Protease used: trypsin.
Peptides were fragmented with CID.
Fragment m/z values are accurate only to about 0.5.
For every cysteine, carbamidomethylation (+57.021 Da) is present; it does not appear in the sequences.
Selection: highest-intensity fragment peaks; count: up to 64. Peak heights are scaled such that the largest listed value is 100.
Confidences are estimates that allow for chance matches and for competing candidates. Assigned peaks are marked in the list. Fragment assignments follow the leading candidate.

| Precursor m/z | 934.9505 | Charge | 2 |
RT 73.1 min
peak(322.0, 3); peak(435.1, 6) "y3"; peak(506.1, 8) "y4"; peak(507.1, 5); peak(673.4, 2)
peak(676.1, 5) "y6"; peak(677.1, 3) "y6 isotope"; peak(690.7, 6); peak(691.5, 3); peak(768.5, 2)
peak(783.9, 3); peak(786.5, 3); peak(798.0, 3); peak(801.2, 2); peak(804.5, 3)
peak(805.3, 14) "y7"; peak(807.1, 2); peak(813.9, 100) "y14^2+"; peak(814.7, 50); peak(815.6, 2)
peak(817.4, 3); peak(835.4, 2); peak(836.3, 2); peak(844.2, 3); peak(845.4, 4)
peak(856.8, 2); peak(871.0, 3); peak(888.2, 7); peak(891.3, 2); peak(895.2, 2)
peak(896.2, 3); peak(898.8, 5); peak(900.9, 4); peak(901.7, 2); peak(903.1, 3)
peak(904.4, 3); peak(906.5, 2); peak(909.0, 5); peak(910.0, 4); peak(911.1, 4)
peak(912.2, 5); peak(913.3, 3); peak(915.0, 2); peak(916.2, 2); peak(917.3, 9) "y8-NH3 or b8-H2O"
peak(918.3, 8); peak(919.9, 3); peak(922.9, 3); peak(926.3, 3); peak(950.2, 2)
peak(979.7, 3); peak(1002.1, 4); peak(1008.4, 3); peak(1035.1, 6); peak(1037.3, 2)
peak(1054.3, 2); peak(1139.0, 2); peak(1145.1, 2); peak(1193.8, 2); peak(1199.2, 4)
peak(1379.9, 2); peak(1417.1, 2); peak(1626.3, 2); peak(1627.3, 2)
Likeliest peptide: EIPDDTYTEEGLALFR (prob. 90%)
Mods: none
Formula: C83H125N19O30
Calculated mass: 1867.8840 Da
Precursor error: +1.3 ppm
Bond coverage: 5 of 15
Measured neutral mass: 1867.886 Da
Residues whose order the peaks leave open: E1-I2, P3-E9, G11-L12, L14-R16